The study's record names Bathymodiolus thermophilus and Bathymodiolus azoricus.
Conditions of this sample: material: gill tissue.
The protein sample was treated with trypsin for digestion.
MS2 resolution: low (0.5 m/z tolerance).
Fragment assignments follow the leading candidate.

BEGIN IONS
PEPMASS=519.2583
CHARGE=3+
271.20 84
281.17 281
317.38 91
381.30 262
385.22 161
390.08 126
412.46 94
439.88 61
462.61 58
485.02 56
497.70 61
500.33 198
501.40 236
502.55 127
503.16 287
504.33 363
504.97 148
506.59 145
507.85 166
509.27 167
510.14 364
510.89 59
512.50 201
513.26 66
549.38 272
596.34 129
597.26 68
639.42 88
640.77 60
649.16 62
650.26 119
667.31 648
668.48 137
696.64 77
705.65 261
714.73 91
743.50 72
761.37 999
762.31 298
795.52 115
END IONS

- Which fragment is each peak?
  {"549.38": "y4", "761.37": "y6 +PD", "381.30": "y6++", "271.20": "b2 +NR", "385.22": "b3 +N", "596.34": "b5 +PN", "667.31": "b6 +A", "795.52": "b7 +K", "504.33": "b9++ +PD", "640.77": "b11++ +SW", "705.65": "b12++ +E", "597.26": "b5 isotope", "668.48": "b6 isotope", "762.31": "y6 isotope"}

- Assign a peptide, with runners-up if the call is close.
  NRNPNAKPDSWEK, 99%

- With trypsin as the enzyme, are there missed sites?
  1 found, after R2.